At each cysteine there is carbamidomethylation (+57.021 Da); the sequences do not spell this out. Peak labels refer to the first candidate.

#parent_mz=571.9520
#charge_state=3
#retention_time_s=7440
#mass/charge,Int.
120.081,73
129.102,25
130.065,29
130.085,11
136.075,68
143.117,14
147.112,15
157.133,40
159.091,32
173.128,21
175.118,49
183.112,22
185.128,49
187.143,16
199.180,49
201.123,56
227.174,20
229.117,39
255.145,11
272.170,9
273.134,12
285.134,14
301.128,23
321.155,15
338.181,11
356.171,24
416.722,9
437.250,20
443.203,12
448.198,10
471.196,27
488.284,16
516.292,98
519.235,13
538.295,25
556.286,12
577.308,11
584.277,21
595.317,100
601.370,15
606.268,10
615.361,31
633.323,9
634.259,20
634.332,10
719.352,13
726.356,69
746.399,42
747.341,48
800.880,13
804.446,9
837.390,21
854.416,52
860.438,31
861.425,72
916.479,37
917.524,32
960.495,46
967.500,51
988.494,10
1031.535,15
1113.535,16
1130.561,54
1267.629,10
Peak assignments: 595.317 = y5; 120.081 = F immonium; 726.356 = y6; 136.075 = Y immonium; 201.123 = a2; 1130.561 = y9; 854.416 = y7; 967.500 = y8; 175.118 = y1; 747.341 = b6; 960.495 = a8; 229.117 = b2; 471.196 = int. DAFH; 538.295 = y4; 356.171 = int. AFH; 301.128 = int. HY; 584.277 = b5; 837.390 = y7-NH3; 437.250 = y3; 1113.535 = y9-NH3; 321.155 = y2-NH3; 285.134 = int. FH; 719.352 = a6; 519.235 = int. AFHY; 800.880 = y13 2+; 556.286 = a5; 273.134 = int. HY-CO; 577.308 = y5-H2O; 338.181 = y2; 1267.629 = y10; 448.198 = int. FHY; 988.494 = b8
Best candidate: IDAFHYIQMGTVYR
Est. probability: 99%
PTMs: none; Calculated mass: 1712.8345 Da; Mass error: -0.2 ppm; Intensity explained: 55%; Bond coverage: 12 of 13

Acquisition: The sample was obtained from Mus musculus. Sample conditions: treatment: proximity labeling with Lamp1 bait. For digestion, trypsin was used. Instrument: Q Exactive; fragmentation: HCD.